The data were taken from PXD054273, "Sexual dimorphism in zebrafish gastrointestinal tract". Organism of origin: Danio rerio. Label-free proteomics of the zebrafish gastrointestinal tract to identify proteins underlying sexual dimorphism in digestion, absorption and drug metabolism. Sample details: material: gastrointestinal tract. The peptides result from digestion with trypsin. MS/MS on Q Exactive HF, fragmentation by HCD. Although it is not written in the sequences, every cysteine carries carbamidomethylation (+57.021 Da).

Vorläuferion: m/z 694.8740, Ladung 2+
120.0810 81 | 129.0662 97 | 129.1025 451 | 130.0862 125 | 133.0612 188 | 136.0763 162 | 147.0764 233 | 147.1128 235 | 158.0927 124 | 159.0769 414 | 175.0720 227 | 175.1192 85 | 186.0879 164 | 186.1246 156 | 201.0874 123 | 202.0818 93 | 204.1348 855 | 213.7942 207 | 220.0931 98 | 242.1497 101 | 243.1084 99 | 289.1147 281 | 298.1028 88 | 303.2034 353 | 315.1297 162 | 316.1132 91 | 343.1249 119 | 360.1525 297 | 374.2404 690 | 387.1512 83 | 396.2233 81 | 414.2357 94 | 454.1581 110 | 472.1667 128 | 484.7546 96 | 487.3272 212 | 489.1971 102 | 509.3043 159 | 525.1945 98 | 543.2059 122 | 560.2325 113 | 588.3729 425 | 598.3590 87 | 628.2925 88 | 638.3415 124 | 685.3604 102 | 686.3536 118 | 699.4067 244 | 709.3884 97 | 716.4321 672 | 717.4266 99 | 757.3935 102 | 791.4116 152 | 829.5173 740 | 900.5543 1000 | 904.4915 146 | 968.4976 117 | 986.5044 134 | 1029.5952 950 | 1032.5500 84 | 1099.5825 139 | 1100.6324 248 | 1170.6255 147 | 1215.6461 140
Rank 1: SSNAEAIQTIAVGK
Estimated confidence: firm
Could also be: none
Chemical formula: C58H101N17O22 | Taxon: Danio rerio | Precursor neutral mass: 1387.733 Da | Order taken from the database: none
Ions assigned: 900.55: y(9)+, 1029.60: y(10)+, 204.13: y(2)+, 829.52: y(8)+, 374.24: y(4)+, 716.43: y(7)+, 129.10: y(1)-H2O+, 588.37: y(6)+, 303.20: y(3)+, 360.15: b(4)+, 289.11: b(3)+, 1100.63: y(11)+, 699.41: y(7)-NH3+, 147.11: y(1)+, 147.08: a(2)+, 175.07: b(2)+, 487.33: y(5)+, 186.09: internal-NA, 315.13: internal-NAE, 186.12: y(2)-H2O+, 472.17: b(5)-NH3+, 130.09: y(1)-NH3+, 158.09: internal-NA-CO, 201.09: internal-AE, 543.21: b(6)-NH3+, 343.12: b(4)-NH3+, 560.23: b(6)+, 489.20: b(5)+, 242.15: internal-IQ, 414.24: internal-AIQT, 202.08: internal-SN